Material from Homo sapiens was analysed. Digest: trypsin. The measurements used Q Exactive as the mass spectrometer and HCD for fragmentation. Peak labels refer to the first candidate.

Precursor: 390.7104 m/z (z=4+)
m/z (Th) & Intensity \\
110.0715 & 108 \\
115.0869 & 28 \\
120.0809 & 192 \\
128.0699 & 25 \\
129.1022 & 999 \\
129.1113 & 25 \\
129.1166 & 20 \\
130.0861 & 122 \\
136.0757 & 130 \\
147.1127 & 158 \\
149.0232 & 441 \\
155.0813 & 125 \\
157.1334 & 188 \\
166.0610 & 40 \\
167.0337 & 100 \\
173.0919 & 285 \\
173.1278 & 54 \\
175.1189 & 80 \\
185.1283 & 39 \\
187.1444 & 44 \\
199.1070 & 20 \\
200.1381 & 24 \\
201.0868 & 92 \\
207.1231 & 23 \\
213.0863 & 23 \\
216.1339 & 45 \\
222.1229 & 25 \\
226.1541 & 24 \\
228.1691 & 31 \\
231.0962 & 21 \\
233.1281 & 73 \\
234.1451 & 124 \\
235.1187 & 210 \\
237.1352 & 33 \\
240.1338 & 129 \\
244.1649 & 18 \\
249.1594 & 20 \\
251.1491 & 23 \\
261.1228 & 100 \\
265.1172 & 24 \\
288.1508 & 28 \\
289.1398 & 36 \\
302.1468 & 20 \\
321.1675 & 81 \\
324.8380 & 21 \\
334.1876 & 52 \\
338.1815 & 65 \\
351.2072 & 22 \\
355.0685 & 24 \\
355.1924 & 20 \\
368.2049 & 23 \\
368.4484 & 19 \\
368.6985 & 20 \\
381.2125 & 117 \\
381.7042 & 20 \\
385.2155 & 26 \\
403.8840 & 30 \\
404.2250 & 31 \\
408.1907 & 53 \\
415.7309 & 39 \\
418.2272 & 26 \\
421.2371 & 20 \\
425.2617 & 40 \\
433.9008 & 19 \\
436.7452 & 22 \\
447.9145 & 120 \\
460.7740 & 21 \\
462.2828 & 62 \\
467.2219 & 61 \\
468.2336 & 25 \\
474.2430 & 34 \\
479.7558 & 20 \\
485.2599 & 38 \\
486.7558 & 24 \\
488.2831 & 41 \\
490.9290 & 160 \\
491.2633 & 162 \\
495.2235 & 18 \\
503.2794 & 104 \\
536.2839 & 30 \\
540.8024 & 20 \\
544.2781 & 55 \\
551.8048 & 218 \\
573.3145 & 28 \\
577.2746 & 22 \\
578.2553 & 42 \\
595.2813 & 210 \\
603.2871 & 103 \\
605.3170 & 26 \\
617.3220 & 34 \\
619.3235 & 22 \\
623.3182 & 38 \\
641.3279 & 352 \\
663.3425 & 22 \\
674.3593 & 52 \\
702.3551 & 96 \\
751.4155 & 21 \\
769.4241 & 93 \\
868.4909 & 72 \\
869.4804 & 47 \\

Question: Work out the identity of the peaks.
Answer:
- 147.1127: y1 +K
- 234.1451: y2 +S
- 381.2125: y3 +F
- 544.2781: y4 +Y
- 641.3279: y5 +P
- 321.1675: y5^2+
- 769.4241: y6 +K
- 385.2155: y6^2+
- 868.4909: y7 +V
- 503.2794: y8^2+ +H
- 551.8048: y9^2+ +P
- 368.2049: y9^3+
- 201.0868: b2 +AE
- 129.1022: y1-H2O
- 130.0861: y1-NH3
- 216.1339: y2-H2O
- 623.3182: y5-H2O
- 751.4155: y6-H2O
- 173.0919: a2
- 334.1876: internal-PHV
- 408.1907: internal-PYF
- 462.2828: internal-KPHV
- 488.2831: internal-VKPY
- 495.2235: internal-PYFS
- 536.2839: internal-KPYF
- 110.0715: imm(H)
- 120.0809: imm(F)
- 136.0757: imm(Y)

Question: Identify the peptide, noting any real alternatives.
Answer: AEEKPHVKPYFSK
Confidence in the match: confident

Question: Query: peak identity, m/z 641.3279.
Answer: Ion: y5. m/z: 641.3279. Corresponds to the last 5 residues (PYFSK), charge 1+.